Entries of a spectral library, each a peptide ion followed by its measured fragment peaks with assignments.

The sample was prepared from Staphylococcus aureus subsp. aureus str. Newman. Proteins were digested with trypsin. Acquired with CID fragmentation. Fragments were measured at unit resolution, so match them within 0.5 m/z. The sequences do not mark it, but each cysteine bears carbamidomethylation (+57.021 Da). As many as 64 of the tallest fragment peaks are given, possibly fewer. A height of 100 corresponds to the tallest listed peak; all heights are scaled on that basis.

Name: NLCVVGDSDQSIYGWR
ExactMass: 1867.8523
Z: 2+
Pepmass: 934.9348
mz_array: [1283.66, 916.75, 1382.72, 1000.44, 1111.57, 581.23, 781.44, 821.14, 917.58, 835.55, 909.36, 1288.69, 902.76, 677.36, 418.27, 825.48, 824.55, 1451.75, 882.41, 819.44, 925.80, 1226.66, 1081.36, 1175.51, 1352.83, 1066.63, 912.79, 1481.74, 694.48, 952.68, 862.14, 1088.65, 1137.76, 1037.49, 1049.67, 802.53, 849.56, 678.33, 1251.74, 877.59, 1043.37, 778.60, 921.61, 586.28, 870.78, 1044.35, 1284.71, 822.03, 1024.42, 1267.56, 904.49, 981.48, 487.35, 1353.81, 887.27, 1075.11, 1097.43, 769.97, 881.38, 1131.49, 851.57, 905.53, 805.48, 818.52]
intensity_array: [100, 78, 53, 52, 48, 35, 34, 31, 30, 29, 25, 25, 23, 23, 23, 21, 21, 20, 20, 20, 20, 20, 19, 18, 18, 18, 18, 18, 17, 16, 16, 15, 15, 15, 15, 15, 15, 15, 14, 14, 14, 14, 14, 13, 13, 13, 13, 12, 12, 12, 12, 12, 12, 12, 11, 11, 11, 11, 11, 11, 10, 10, 10, 10]
assignment: ["y(11)", null, "y(12)", null, "y(9)", "y(4)", "y(6)", null, null, null, null, "b(12)", null, "y(5)-NH3", "y(3)", null, null, "b(13)", null, null, null, "y(10)", null, "b(11)", null, null, null, "y(13)", "y(5)", null, null, "b(10)", null, null, null, null, null, null, null, null, null, null, null, "b(5)", null, null, "y(11) isotope", null, "y(8)", null, null, null, "b(4)", null, null, null, null, null, null, null, null, null, null, null]
Confidence in the match: 99%

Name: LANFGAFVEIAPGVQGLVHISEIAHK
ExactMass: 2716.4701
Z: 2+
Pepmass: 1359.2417
mz_array: [1584.94, 1655.97, 1332.88, 1514.42, 1898.11, 1600.75, 1566.91, 1769.05, 1314.85, 934.57, 1210.28, 1638.10, 1479.07, 1286.22, 932.49, 1443.28, 1203.90, 949.53, 1133.62, 1136.68, 1487.93, 1997.19, 1003.69, 1033.63, 1045.67, 803.42, 1443.94, 690.38, 1880.20, 1116.64, 1438.86, 1650.41, 1331.85, 1567.90, 1313.88, 1267.39, 1550.16, 704.32, 1258.10, 1308.44, 1509.92, 1585.84, 931.61, 1678.85, 1301.83, 1515.21, 1272.41, 684.39, 1548.98, 1108.54, 948.63, 986.74, 1020.49, 1295.43, 1341.84, 1545.42, 1441.58, 732.42, 444.26, 1752.20, 1479.76, 1442.25, 1062.71, 1881.08]
intensity_array: [100, 51, 20, 15, 15, 13, 11, 10, 8, 8, 8, 7, 7, 7, 7, 6, 6, 6, 5, 5, 5, 5, 5, 4, 4, 4, 4, 4, 4, 4, 4, 4, 4, 4, 4, 4, 4, 4, 3, 3, 3, 3, 3, 3, 3, 3, 3, 3, 3, 3, 3, 3, 3, 3, 3, 3, 3, 2, 2, 2, 2, 2, 2, 2]
assignment: ["y(15)", "y(16)", null, null, "y(18)", null, "y(15)-H2O", "y(17)", "y(12)-NH3", "y(8)", "y(23)++", "y(16)-H2O", null, null, "b(9)-NH3", null, null, "b(9)", "b(11)", "y(22)++", "y(14)", "y(19)", null, "y(9)", "b(10)-NH3", "b(8)-NH3", null, null, "y(18)-H2O", "b(11)-NH3", null, null, "y(12)", null, "y(12)-H2O", "y(24)++", null, "b(7)-NH3", null, null, null, "y(15) isotope", "b(9)-H2O", null, null, null, null, "y(6)", null, null, null, null, null, null, null, null, null, null, null, null, null, null, "b(10)", null]
Confidence in the match: 99%